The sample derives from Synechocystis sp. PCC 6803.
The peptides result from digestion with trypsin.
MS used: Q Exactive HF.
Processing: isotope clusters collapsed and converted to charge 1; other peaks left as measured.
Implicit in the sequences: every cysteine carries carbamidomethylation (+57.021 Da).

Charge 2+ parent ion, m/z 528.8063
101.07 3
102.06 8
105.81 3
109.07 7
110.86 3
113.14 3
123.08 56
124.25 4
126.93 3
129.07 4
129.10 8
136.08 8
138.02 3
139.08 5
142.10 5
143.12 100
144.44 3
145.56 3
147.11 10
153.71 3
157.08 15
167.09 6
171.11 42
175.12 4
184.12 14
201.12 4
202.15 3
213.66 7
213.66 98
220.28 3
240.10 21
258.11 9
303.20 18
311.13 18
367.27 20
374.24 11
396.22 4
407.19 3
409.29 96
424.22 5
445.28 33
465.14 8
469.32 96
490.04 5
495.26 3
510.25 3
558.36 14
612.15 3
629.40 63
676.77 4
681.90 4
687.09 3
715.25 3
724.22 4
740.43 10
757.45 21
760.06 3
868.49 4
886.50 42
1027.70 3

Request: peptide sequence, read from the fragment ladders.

Precursor m/z 528.8063 at 2+ works out to 1055.598 Da neutral mass.

The y ladder begins at 19.018 (water plus a proton) and is read from the C-terminus:
y1 147.11: +128.09 = K
y ion 303.20: +156.09 = tentatively R, or G + V, order unknown
y ion 374.24: +71.04 = A
y ion 445.28: +71.04 = A
y ion 558.36: +113.08 = L/I
y ion 629.40: +71.04 = A
y ion 757.45: +128.05 = Q
y ion 886.50: +129.05 = E
From the final y ion to the whole peptide (MH+): 170.11 = tentatively A + V, or G + L/I, order unknown

From these steps alone: [170.11 Da]EQALAA[156.09 Da]K. L = Leu or Ile.

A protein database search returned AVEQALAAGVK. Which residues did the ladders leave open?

AV accounts for the 170.11 gap (calc. 170.106).
GV accounts for the 156.09 gap (calc. 156.090).
Peptide mass: 1055.598 Da (calculated).

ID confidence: secure
Annotated peaks:
101.07	immonium Q
102.06	immonium E
129.10	y1-H2O
143.12	a2
147.11	y1
171.11	b2
303.20	y3
374.24	y4
445.28	y5
558.36	y6
629.40	y7
740.43	y8-NH3
757.45	y8
868.49	y9-H2O
886.50	y9